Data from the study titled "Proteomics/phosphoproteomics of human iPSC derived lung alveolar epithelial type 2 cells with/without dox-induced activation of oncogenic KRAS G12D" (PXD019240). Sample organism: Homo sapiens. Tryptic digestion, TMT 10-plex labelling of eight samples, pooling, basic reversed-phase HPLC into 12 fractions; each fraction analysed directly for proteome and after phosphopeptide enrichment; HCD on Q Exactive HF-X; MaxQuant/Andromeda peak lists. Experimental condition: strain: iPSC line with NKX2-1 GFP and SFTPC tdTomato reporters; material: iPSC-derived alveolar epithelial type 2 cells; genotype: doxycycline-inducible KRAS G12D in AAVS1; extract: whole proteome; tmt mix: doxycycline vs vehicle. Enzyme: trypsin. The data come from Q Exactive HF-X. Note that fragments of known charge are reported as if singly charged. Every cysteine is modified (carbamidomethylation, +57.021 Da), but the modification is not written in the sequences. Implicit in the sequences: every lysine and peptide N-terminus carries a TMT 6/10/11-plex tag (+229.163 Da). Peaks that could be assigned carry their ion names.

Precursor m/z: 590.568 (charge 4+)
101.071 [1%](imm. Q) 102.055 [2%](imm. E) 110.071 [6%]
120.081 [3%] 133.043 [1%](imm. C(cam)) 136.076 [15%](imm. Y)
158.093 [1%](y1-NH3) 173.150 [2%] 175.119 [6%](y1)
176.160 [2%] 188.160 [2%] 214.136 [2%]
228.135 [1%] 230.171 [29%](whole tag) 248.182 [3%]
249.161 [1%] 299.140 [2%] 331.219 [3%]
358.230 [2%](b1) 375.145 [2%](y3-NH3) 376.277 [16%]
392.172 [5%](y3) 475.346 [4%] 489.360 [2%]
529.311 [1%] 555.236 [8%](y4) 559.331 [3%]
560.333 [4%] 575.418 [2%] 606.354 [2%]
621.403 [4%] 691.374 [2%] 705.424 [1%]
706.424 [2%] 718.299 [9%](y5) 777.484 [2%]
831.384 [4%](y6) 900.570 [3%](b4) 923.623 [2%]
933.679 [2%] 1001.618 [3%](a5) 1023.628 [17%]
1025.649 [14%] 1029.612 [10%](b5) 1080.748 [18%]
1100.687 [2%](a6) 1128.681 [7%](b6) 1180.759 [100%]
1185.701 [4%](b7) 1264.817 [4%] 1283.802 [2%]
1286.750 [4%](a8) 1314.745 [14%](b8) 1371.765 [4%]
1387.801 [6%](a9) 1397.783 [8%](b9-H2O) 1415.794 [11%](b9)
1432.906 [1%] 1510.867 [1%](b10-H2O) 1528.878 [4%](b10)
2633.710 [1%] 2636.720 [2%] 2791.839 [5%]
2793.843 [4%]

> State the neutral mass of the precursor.
It comes to 2358.243 Da, via (m/z − 1.00728) × 4.

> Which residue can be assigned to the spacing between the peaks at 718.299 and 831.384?
The gap is 113.085, which matches leucine or isoleucine (L/I), residue mass 113.084.

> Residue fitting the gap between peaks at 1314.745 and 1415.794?
The peaks are 101.049 apart, matching threonine (T) with residue mass 101.048.

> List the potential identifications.
  QQGKEVGETLLYYGCR [firm, 99%]